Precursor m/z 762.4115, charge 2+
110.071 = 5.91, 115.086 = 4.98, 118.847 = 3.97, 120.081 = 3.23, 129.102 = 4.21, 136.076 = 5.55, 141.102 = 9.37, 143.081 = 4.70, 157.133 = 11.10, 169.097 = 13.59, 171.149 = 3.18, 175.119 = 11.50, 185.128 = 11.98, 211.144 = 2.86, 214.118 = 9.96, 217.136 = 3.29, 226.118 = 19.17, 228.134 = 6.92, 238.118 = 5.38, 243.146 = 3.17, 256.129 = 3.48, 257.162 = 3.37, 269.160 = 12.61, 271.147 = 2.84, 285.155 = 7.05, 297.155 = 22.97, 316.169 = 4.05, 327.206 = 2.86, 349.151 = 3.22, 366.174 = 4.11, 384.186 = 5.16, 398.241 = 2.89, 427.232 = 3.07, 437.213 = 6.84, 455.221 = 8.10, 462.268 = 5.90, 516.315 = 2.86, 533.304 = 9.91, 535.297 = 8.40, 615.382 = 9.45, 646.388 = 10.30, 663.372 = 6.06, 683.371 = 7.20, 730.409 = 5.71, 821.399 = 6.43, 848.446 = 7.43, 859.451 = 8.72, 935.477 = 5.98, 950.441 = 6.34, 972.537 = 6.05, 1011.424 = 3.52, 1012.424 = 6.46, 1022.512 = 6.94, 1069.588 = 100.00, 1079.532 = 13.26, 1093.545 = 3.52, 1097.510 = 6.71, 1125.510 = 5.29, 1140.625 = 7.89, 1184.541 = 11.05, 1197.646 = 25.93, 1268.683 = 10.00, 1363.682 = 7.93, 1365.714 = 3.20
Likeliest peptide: ASPAGAPLEDVVIER
Estimated confidence: 0.90
Other possibilities: none
Modifications: none; Precursor error: +6.1 ppm; Backbone bonds with an ion: 11 of 14; Protein's organism: Mus musculus; Precursor neutral mass: 1522.808 Da
Fragment matches:
y1	175.119
y4	516.315
y5	615.382
y6	730.409
y7	859.451
y8	972.537
y9	1069.588
y9^2+	535.297
y10	1140.625
y11	1197.646
y12	1268.683
y13^2+	683.371
b3	256.129
b5	384.186
b6	455.221
b3-18	238.118
b5-18	366.174
b6-18	437.213
a3	228.134
a6	427.232
internal-PA-28	141.102
internal-PA	169.097
internal-PL	211.144
internal-PAG	226.118
internal-PAGA	297.155
Probably mixed in: LAMLQEHVGNLGSSSDLASTVR/3 at m/z 762.39, with b2 185.128, b3 316.169, y4 462.268, y5 533.304, y6 646.388, y8 848.446, y9 935.477, y10 1022.512, y11 1079.532, b10 1093.545, y14 1363.682

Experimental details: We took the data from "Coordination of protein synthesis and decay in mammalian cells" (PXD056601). The specimen is from Mus musculus. The digesting enzyme was trypsin. Acquisition: HCD on Orbitrap Exploris 480.